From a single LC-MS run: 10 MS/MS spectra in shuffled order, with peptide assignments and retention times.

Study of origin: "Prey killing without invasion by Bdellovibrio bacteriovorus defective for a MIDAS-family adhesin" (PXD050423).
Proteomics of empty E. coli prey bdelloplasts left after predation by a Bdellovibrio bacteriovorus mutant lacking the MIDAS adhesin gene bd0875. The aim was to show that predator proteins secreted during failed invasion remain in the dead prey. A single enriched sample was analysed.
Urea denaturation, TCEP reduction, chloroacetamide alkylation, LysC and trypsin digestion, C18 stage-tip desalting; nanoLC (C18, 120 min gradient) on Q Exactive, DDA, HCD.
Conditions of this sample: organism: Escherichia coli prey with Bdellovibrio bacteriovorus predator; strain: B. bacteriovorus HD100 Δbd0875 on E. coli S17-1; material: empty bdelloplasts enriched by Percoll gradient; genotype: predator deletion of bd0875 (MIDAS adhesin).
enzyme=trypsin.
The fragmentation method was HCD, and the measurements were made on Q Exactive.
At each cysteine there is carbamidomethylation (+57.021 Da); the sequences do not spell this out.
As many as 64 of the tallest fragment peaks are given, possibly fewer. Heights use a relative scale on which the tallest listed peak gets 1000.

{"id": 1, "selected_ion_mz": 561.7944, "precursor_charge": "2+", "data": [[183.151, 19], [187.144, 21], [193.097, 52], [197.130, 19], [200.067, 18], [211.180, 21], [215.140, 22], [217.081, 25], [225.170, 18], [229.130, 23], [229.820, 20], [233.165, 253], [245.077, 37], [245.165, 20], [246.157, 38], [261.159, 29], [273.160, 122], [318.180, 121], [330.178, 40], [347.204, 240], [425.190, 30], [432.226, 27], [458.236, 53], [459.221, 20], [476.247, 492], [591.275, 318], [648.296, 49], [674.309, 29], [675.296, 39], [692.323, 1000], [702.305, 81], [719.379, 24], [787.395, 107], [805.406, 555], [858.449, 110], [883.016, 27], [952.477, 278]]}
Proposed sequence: GLFLTDETAR, 0.99
Matched peaks:
y6: 692.323
y7: 805.406
y4: 476.247
y5: 591.275
y8: 952.477
int. LF-28: 233.165
y3: 347.204
b3: 318.180
y7-18: 787.395
y4-18: 458.236
y3-17: 330.178
y6-17: 675.296
y2: 246.157
int. DE: 245.077
int. LF: 261.159
y6-18: 674.309
int. TD: 217.081
y2-17: 229.130
int. LT: 215.140
int. LT-28: 187.144
y4-17: 459.221
int. LT-18: 197.130
tR = 39.0 min

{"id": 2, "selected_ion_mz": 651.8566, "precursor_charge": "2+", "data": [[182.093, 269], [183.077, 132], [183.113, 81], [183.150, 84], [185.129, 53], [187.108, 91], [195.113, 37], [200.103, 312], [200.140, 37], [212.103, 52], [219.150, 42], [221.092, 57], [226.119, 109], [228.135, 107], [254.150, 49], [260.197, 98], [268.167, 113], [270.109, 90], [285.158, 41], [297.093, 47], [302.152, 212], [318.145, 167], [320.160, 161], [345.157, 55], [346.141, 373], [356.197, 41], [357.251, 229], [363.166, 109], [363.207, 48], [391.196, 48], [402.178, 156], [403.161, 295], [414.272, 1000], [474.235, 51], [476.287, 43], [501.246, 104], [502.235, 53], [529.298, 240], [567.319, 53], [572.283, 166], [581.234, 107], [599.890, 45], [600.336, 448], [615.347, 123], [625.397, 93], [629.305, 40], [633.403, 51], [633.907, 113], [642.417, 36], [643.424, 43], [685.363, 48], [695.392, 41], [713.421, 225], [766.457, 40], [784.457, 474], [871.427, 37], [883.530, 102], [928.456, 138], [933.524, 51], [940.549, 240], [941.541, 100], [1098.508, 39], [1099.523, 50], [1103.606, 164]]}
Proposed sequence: QAYGVAIADGPLK, 0.99
Matched peaks:
y4: 414.272
y8: 784.457
y6: 600.336
b3-17: 346.141
b2: 200.103
b4-17: 403.161
b2-18: 182.093
y5: 529.298
y10: 940.549
y3: 357.251
y7: 713.421
b6-18: 572.283
y11: 1103.606
int. YGV: 320.160
b4-18: 402.178
b10-18: 928.456
b2-17: 183.077
int. GPL: 268.167
b3: 363.166
int. GVA: 228.135
b5-18: 501.246
y9: 883.530
y2: 260.197
int. DGP: 270.109
int. YG: 221.092
b3-18: 345.157
b5-17: 502.235
int. AI: 185.129
b7-18: 685.363
int. AYGV: 391.196
b9-18: 871.427
tR = 35.1 min

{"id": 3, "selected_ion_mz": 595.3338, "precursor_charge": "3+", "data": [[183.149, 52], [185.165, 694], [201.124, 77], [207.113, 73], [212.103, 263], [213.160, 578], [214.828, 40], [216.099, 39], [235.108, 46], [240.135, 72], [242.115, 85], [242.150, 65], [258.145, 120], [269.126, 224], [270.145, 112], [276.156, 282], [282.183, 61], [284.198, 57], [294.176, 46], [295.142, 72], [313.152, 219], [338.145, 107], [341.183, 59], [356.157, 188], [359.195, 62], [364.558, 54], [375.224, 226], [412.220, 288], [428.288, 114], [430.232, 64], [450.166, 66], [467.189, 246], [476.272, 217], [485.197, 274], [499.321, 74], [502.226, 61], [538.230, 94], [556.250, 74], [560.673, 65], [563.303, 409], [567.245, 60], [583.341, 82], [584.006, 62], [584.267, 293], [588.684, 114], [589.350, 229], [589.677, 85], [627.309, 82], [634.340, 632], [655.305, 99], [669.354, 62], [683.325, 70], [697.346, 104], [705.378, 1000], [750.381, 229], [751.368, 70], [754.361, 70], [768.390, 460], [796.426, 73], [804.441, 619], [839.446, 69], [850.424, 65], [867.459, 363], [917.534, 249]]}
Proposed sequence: VIAPNGSEVLVAASTVEK, 0.99
Matched peaks:
y7: 705.378
a2: 185.165
y6: 634.340
y8: 804.441
b2: 213.160
b8: 768.390
y5: 563.303
b9: 867.459
int. PNGSEV: 584.267
y2: 276.156
int. PNGSE: 485.197
int. PN: 212.103
y9: 917.534
b8-18: 750.381
y3: 375.224
int. PNG: 269.126
y4: 476.272
int. PNGS: 356.157
y2-18: 258.145
int. TV: 201.124
b8-17: 751.368
int. VAA: 242.150
b9-17: 850.424
int. ASTV: 359.195
int. IAP: 282.183
b3: 284.198
tR = 52.3 min

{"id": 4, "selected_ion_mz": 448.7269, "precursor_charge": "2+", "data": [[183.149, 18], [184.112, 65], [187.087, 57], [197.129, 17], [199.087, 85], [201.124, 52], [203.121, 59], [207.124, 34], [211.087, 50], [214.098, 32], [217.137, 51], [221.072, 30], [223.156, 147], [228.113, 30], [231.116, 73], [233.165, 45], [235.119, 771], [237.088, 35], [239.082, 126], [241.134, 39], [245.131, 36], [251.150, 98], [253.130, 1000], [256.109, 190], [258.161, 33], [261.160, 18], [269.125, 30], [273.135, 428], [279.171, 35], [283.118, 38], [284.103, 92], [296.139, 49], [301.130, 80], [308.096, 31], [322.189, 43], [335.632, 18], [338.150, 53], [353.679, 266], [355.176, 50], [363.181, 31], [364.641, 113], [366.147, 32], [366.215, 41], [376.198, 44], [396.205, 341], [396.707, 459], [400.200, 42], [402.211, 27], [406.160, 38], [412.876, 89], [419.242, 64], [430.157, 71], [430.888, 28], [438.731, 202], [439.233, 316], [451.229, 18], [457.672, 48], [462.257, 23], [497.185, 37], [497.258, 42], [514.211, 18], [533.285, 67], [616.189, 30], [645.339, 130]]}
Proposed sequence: NWVMIPH, 0.90
Matched peaks:
y2: 253.130
y2-18: 235.119
a2: 273.135
b2-17: 284.103
b2: 301.130
y4: 497.258
b3: 400.200
y3: 366.215
b2-18: 283.118
b4-17: 514.211
tR = 47.8 min

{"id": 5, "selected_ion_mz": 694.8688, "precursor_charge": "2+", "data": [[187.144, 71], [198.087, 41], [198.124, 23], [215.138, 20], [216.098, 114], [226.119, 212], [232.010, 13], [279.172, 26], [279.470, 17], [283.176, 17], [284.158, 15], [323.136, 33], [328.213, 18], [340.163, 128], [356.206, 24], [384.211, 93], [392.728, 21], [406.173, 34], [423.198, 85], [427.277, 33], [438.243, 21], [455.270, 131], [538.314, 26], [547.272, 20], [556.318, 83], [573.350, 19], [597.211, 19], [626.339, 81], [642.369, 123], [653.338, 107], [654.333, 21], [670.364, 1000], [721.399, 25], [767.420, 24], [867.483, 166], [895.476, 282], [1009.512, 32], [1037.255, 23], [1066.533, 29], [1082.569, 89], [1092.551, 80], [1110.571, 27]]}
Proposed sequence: RQAVTNPQNTLF, 0.99
Matched peaks:
b6: 670.364
b8: 895.476
int. PQ: 226.119
a8: 867.483
b4: 455.270
int. NPQ: 340.163
a6: 642.369
int. TN: 216.098
b6-17: 653.338
b7^2: 384.211
a10: 1082.569
b5: 556.318
b10-18: 1092.551
int. TL-28: 187.144
int. TN-18: 198.087
a4: 427.277
b9: 1009.512
b10: 1110.571
b5-18: 538.314
y2: 279.172
b7: 767.420
b3: 356.206
int. PQ-28: 198.124
b4-17: 438.243
b10-17^2: 547.272
int. TL: 215.138
a3: 328.213
tR = 28.3 min

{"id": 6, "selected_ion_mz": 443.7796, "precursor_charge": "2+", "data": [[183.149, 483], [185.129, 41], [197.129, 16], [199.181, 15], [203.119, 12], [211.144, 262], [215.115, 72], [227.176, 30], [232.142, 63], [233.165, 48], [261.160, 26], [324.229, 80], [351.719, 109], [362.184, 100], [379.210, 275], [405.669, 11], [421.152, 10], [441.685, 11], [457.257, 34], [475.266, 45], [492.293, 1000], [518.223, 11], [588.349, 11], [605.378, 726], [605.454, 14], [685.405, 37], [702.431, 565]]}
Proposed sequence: AIPLLFGR, 0.99
Matched peaks:
y4: 492.293
y5: 605.378
y6: 702.431
int. IP-28: 183.149
y3: 379.210
int. IP: 211.144
y6^2: 351.719
y3-17: 362.184
int. IPL: 324.229
y2-17: 215.115
y2: 232.142
int. LF-28: 233.165
y4-17: 475.266
b2: 185.129
y6-17: 685.405
int. LL: 227.176
int. LF: 261.160
int. LL-28: 199.181
y5-17: 588.349
tR = 64.4 min

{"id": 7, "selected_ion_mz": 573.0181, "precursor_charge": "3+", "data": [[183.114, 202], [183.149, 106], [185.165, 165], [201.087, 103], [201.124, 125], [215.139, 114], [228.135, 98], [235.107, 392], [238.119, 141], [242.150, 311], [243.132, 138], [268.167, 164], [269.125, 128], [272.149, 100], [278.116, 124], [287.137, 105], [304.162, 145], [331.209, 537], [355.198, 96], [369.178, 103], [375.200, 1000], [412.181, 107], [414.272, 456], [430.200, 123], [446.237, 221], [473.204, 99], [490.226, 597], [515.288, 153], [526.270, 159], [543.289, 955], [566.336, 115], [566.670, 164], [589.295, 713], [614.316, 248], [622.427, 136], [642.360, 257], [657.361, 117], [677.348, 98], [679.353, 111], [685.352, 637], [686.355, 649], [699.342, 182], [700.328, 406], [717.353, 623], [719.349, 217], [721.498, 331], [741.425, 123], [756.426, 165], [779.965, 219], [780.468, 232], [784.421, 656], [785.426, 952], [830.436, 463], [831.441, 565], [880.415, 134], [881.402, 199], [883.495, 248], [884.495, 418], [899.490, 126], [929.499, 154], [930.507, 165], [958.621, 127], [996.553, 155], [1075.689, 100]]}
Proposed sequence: KLLGPIVPGTVVPN[Deamidated]GVR, 0.98
Matched peaks:
y5: 543.289
y3: 331.209
b7: 721.498
y6: 642.360
y4: 446.237
y5-17: 526.270
y10: 996.553
b6: 622.427
b10-18: 958.621
y9: 899.490
y7: 741.425
b11: 1075.689
y5^2: 272.149
tR = 50.3 min

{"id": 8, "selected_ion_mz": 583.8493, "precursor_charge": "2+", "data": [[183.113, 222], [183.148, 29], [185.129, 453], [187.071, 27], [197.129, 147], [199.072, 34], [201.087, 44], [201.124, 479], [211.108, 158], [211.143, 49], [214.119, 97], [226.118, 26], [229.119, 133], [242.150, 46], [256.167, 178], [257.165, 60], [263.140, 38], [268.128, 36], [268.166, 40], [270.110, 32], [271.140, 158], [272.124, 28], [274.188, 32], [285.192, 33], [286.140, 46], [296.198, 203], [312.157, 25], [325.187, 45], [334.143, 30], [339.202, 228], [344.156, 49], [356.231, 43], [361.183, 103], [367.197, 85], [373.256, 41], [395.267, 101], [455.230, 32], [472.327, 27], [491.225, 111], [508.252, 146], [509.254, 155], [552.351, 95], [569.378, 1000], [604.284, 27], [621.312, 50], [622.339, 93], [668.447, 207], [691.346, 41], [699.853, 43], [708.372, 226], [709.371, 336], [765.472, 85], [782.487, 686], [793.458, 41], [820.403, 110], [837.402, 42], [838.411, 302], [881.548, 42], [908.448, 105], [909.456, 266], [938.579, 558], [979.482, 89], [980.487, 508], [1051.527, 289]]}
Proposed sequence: EVGVNVPVVVR, 0.99
Matched peaks:
y5: 569.378
y7: 782.487
y9: 938.579
a2: 201.124
y6: 668.447
int. VPV: 296.198
int. VGV: 256.167
b2-18: 211.108
int. GVN: 271.140
int. VP: 197.129
b2: 229.119
int. VPVV: 395.267
int. VN: 214.119
y5-17: 552.351
b4-18: 367.197
b3: 286.140
y3-17: 356.231
y3: 373.256
b3-18: 268.128
y5^2: 285.192
y2: 274.188
y4: 472.327
tR = 36.0 min

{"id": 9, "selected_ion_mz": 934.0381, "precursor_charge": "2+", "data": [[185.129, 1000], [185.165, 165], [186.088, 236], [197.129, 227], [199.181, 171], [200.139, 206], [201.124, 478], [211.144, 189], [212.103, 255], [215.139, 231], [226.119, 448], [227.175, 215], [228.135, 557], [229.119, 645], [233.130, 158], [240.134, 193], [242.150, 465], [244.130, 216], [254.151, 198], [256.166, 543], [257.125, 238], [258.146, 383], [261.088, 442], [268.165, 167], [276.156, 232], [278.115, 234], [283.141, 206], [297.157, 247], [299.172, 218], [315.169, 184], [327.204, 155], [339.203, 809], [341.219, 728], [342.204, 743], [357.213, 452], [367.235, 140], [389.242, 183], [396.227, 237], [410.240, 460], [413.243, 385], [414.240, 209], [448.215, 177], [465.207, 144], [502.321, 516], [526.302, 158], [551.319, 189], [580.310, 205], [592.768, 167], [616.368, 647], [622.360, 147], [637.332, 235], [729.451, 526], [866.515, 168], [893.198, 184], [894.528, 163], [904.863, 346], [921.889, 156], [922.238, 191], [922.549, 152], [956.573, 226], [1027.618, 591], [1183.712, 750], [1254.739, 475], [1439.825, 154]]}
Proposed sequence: ALATAGQAGVANLLNLIEK, 0.99
Matched peaks:
b2: 185.129
b4-18: 339.203
y11: 1183.712
int. NLL: 341.219
y5: 616.368
y9: 1027.618
int. AGV: 228.135
b3: 256.166
y6: 729.451
y4: 502.321
y12: 1254.739
b5-18: 410.240
b4: 357.213
int. ATA-18: 226.119
y2-18: 258.146
int. AGQ: 257.125
y2: 276.156
y8: 956.573
int. ANL: 299.172
int. ATA: 244.130
y3: 389.242
y14: 1439.825
tR = 108.7 min

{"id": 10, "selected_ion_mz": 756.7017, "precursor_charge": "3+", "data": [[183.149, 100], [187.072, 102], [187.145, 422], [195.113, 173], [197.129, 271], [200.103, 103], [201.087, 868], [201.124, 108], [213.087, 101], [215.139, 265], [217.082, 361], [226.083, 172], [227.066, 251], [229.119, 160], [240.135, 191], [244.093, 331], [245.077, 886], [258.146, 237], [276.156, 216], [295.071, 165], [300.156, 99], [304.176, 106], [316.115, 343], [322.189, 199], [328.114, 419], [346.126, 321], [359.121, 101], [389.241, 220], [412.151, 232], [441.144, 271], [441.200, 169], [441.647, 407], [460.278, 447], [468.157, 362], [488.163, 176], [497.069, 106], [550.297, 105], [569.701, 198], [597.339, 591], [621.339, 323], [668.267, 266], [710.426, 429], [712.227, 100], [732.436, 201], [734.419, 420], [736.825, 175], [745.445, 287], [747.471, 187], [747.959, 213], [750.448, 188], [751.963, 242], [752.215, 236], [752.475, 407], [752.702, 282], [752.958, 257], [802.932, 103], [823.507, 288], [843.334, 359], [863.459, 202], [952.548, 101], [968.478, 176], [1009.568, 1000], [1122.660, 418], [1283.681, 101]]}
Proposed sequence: AEDETLDENELGEILHAIEK, 0.99
Matched peaks:
y9: 1009.568
b2: 201.087
y5: 597.339
y4: 460.278
y6: 710.426
int. DET-18: 328.114
y10: 1122.660
b3: 316.115
int. DET: 346.126
y7: 823.507
y2-18: 258.146
y3: 389.241
y2: 276.156
int. LHA: 322.189
int. DENE: 488.163
y17-17^2: 968.478
y8: 952.548
int. DEN: 359.121
int. ELG: 300.156
tR = 103.7 min